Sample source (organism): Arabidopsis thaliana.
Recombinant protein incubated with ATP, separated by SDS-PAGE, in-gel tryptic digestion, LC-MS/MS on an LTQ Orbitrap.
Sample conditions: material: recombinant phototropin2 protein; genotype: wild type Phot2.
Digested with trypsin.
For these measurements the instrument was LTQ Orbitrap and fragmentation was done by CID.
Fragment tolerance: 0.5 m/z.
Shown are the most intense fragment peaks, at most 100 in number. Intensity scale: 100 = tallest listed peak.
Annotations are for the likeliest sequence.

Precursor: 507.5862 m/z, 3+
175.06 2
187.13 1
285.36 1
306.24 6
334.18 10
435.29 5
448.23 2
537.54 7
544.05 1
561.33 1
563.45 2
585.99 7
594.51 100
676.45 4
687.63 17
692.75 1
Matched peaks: 175.06 (y1), 435.29 (y3), 563.45 (y4), 676.45 (y5), 537.54 (y8^2+), 594.51 (y9^2+), 687.63 (y10^2+), 334.18 (b2), 448.23 (b3), 561.33 (b4), 306.24 (a2)
Putative IDs:
  FWNIFHLQP[+15.9949]M[+15.9949]R (0.45)
  FWNLFHLQP[+15.9949]M[+15.9949]R (0.45)
I/L variants: identical fragment masses.
Neutral mass: 1519.737 Da